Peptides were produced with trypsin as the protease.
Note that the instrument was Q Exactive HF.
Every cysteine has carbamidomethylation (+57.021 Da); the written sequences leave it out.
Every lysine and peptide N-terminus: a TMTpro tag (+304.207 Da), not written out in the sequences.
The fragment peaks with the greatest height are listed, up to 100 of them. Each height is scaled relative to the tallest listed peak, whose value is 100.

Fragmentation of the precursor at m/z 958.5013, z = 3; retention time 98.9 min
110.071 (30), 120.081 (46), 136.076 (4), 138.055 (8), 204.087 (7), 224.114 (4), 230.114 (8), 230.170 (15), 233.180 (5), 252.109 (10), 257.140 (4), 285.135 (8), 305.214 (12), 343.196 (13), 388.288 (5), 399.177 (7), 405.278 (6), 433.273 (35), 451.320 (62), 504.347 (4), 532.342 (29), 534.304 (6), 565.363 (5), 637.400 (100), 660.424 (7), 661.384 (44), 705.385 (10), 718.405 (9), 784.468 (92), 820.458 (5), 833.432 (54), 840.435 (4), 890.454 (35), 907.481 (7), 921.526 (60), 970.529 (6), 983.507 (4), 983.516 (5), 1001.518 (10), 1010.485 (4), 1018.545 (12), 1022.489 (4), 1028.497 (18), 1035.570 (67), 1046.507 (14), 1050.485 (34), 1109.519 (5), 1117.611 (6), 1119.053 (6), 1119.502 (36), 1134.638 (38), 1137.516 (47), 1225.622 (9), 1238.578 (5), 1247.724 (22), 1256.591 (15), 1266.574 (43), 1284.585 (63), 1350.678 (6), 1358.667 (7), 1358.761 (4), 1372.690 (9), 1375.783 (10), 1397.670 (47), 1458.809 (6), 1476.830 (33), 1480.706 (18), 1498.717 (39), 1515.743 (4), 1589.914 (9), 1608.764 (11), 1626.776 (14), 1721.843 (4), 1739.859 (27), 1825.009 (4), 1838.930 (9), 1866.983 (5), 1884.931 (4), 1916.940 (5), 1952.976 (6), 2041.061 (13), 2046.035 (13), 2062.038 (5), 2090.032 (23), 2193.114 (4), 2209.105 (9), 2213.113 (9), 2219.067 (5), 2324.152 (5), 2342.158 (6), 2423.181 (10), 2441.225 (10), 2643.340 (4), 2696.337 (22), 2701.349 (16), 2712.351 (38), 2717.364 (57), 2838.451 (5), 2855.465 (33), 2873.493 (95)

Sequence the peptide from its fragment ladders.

Precursor at m/z 958.5013 and 3+, hence neutral mass 2872.482 Da.

With water plus a proton (19.018) as the starting point, the y ladder from the C-terminus reads:
y1 451.320: +432.302 = K(+304.21)
y2 637.400: +186.080 = W
y3 784.468: +147.068 = F
y4 921.526: +137.058 = H
y5 1035.570: +114.044 = N
y6 1134.638: +99.068 = V
y7 1247.724: +113.086 = L/I
y8 1375.783: +128.059 = Q
y9 1476.830: +101.047 = T
y10 1589.914: +113.084 = L/I
y 2041.061: +451.147 = a stretch of undetermined residues
y 2213.113: +172.052 = a gap that fits D + G (order open)
y 2342.158: +129.045 = E
y 2441.225: +99.067 = V
Delta (MH+ - last y): 432.26 = Q with the terminal +304.21

Here is the b series, read from the N-terminus and starting from a proton (1.007):
b1 433.273: +432.266 = Q with the terminal +304.21
b2 532.342: +99.069 = V
b3 661.384: +129.042 = E
b4 718.405: +57.021 = G
b5 833.432: +115.027 = D
b6 890.454: +57.022 = G
b7 1050.485: +160.031 = C(+57.02)
b8 1137.516: +87.031 = S
b9 1284.585: +147.069 = F
b10 1397.670: +113.085 = L/I
b11 1498.717: +101.047 = T
b12 1626.776: +128.059 = Q
b13 1739.859: +113.083 = L/I
b14 1838.930: +99.071 = V
b15 1952.976: +114.046 = N
b16 2090.032: +137.056 = H
b18 2423.181: +333.149 = a gap that fits F + W (order open)
Gap from the last b ion to MH+ - H2O: 432.30 = K(+304.21)

Record: peptide QVEGDGCSFITQLVNHFWK, matched; mass 2872.483 Da, calculated. The ladders do not distinguish L from I.

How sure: very strong
Peak assignments: {"H immonium": 110.071, "F immonium": 120.081, "NH-CO internal": 224.114, "TQ internal": 230.114, "NH internal": 252.109, "HF-CO internal": 257.140, "HF internal": 285.135, "cleaved tag": 305.214, "ITQ internal": 343.196, "NHF internal": 399.177, "a1": 405.278, "b1": 433.273, "y1": 451.320, "a2": 504.347, "b2": 532.342, "y2": 637.400, "b3": 661.384, "b4": 718.405, "y3": 784.468, "b5": 833.432, "b6": 890.454, "y4": 921.526, "y13-H2O 2+": 983.516, "y5-NH3": 1018.545, "a7": 1022.489, "y5": 1035.570, "b7": 1050.485, "a8": 1109.519, "y6-NH3": 1117.611, "b17 2+": 1119.053, "b8-H2O": 1119.502, "y6": 1134.638, "b8": 1137.516, "y7": 1247.724, "a9": 1256.591, "b9-H2O": 1266.574, "b9": 1284.585, "y8-NH3": 1358.761, "y8": 1375.783, "b10": 1397.670, "y9-H2O": 1458.809, "y9": 1476.830, "b11-H2O": 1480.706, "b11": 1498.717, "y10": 1589.914, "b12-H2O": 1608.764, "b12": 1626.776, "b13-H2O": 1721.843, "b13": 1739.859, "b14": 1838.930, "b15": 1952.976, "y14": 2041.061, "a16": 2062.038, "b16": 2090.032, "y16": 2213.113, "y17-H2O": 2324.152, "y17": 2342.158, "b18": 2423.181, "y18": 2441.225, "precursor": 2873.493}